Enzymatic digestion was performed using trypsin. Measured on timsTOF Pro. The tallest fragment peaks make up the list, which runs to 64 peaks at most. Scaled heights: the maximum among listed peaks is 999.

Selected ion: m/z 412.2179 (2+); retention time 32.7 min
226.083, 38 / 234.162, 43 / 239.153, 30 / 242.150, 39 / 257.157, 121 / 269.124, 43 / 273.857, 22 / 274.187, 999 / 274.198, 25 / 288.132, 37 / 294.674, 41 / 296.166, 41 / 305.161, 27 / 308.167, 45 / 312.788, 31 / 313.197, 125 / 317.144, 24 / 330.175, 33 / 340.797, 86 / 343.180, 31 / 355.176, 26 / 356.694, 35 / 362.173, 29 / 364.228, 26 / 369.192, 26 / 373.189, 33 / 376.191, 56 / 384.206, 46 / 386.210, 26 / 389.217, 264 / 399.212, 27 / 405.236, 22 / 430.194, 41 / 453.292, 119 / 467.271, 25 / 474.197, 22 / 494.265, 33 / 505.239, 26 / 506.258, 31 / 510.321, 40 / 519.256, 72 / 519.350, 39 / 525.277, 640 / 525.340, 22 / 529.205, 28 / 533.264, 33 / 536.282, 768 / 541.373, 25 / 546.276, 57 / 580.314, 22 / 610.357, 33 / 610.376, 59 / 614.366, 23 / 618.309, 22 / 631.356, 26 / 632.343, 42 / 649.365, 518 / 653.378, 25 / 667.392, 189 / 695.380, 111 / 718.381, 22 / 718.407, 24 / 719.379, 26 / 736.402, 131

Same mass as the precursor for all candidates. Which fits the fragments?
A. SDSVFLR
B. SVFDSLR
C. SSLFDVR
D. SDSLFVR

(C)

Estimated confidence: 0.99
Fragment matches:
| m/z | ion |
|---|---|
| 274.187 | y2 |
| 536.282 | y4 |
| 649.365 | y5 |
| 389.217 | y3 |
| 736.402 | y6 |
| 257.157 | y2-NH3 |
| 519.256 | y4-NH3 |
| 632.343 | y5-NH3 |
| 362.173 | internal-FDV |
| 631.356 | y5-H2O |
| 719.379 | y6-NH3 |
| 718.381 | y6-H2O |